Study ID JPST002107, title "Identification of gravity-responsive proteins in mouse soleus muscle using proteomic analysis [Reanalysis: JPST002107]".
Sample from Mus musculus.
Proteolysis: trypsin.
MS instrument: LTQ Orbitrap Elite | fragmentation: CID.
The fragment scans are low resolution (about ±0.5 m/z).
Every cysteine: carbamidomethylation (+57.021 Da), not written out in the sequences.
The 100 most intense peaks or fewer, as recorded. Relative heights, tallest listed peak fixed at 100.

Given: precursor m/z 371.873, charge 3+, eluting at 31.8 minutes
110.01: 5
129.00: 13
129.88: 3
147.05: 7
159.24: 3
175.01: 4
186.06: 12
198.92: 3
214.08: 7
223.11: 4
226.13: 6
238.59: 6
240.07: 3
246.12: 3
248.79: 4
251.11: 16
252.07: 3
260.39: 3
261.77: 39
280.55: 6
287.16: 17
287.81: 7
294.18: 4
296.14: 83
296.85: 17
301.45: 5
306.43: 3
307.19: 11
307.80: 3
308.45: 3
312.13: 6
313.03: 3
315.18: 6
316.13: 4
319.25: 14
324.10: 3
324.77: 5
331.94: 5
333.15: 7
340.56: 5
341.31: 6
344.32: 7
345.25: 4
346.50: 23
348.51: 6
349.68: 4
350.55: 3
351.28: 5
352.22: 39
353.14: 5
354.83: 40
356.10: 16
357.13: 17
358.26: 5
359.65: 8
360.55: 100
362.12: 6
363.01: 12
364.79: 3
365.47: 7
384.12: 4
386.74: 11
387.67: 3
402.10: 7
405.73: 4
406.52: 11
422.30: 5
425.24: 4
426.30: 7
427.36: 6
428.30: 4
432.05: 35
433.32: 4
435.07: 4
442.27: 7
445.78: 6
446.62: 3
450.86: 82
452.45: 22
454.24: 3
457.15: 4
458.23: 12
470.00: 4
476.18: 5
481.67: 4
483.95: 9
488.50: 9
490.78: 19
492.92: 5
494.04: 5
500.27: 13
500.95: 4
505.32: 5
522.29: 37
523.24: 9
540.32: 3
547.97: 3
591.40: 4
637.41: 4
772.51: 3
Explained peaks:
147.05  y1
294.18  y2
425.24  y3
522.29  y4
261.77  y4(2+)
319.25  y5(2+)
432.05  y7(2+)
488.50  y8(2+)
251.11  b2
591.40  b5
296.14  b5(2+)
483.95  b8(2+)
458.23  b4-H2O
287.16  b5-H2O(2+)
523.24  y4 13C
Top candidate: HLPKDPMFK at M+1 (probable)
Monoisotopic mass: 1111.5848 Da
Matched intensity: 28%
Cleavages seen: 7 of 8
Neutral mass: 1112.597 Da (M+1 peak)
Order not shown by the fragments: P3-K4